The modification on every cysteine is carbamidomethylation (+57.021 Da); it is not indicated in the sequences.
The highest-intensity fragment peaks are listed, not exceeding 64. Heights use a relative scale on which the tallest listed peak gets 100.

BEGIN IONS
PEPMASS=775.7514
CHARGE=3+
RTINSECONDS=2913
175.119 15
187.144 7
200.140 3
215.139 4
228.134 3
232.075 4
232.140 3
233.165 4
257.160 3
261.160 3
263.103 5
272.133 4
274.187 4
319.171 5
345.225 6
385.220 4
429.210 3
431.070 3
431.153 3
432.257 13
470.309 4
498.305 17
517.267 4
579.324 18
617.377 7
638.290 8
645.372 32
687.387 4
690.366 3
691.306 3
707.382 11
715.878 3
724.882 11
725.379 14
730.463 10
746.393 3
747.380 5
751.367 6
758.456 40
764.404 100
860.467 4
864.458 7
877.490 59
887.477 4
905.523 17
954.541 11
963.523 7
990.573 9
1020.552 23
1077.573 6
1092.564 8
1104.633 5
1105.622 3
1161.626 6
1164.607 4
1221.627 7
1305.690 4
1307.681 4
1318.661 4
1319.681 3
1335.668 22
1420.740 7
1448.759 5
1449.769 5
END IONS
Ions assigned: y1 +R 175.119, y2 +V 274.187, y3 +A 345.225, y4 +S 432.257, y5 +F 579.324, y6 +Q 707.382, y7 +G 764.404, y8 +L 877.490, y9 +L 990.573, y13 1305.690, b2 +RD 272.133, b3 +I 385.220, b4 +L 498.305, b5 +F 645.372, b6 +L 758.456, b7 +F 905.523, b8 +D 1020.552, b9 +G 1077.573, b10 +S 1164.607, b11 +G 1221.627, b12 +N 1335.668, b13 +L 1448.759, b13(2+) 724.882, y2-NH3 257.160, y7-H2O 746.393, y7-NH3 747.380, y8-NH3 860.467, b13-H2O(2+) 715.878, a4 470.309, a5 617.377, a6 730.463, a12 1307.681, internal NL-CO 200.140, internal NL 228.134, internal LF-CO 233.165, internal LF 261.160, internal FD 263.103, b13(2+) M+1 725.379, b13 M+1 1449.769
Top hit: RDILFLFDGSGNLLGQFSAVR (99%)
Molecular formula: C106H165N29O30 | Calculated mass: 2324.2277 Da | Precursor error: +2.0 ppm | Share of listed intensity explained: 81% | Cleavages seen: 19 of 20 | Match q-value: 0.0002 | Order not shown by the fragments: R1-D2

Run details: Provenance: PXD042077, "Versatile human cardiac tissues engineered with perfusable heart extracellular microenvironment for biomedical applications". Origin (species): Sus scrofa domesticus. The sample: material: decellularized heart extracellular matrix hydrogel. The digesting enzyme was trypsin. Spectra were acquired by HCD fragmentation; the instrument was Q Exactive HF.